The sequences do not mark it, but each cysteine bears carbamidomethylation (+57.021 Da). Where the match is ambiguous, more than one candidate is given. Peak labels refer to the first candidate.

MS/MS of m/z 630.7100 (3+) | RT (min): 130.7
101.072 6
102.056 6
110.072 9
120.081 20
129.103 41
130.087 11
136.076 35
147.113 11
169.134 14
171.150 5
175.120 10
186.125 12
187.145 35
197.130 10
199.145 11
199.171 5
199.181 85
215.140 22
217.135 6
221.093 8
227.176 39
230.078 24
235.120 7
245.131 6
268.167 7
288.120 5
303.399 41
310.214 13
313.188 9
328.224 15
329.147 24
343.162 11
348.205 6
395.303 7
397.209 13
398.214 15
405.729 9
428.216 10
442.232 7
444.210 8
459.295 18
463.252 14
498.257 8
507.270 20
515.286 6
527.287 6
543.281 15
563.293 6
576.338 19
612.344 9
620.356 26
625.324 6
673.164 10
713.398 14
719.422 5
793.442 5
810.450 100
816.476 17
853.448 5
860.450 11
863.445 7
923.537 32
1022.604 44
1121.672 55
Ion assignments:
mz,ion
147.113,y1 +K
463.252,y5
576.338,y6 +I
713.398,y7 +H
810.450,y8 +P
405.729,y8^2
923.537,y9 +L
1022.604,y10 +V
1121.672,y11 +V
227.176,b2 +LL
328.224,b3 +T
129.103,y1-18
130.087,y1-17
310.214,b3-18
199.181,a2
171.150,internal-VV-28
187.145,internal-LT-28
197.130,internal-LT-18
199.145,internal-VV
215.140,internal-LT
230.078,internal-DN
235.120,internal-PH
313.188,internal-NVV
329.147,internal-DNV
343.162,internal-LDN
348.205,internal-LPH
428.216,internal-DNVV
442.232,internal-LDNV
444.210,internal-TLDN
563.293,internal-PHIGSA
110.072,immonium H
Match: LLTLDNVVVLPHIGSATK (0.99)
PTMs: none
Formula: C86H148N22O25
Backbone bonds with an ion: 10 of 17
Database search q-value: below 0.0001
Neutral mass: 1889.108 Da

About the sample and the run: Organism: Drosophila melanogaster. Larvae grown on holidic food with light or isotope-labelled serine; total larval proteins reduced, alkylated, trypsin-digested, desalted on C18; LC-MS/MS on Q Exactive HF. Enzyme: trypsin. Spectra were acquired by HCD fragmentation.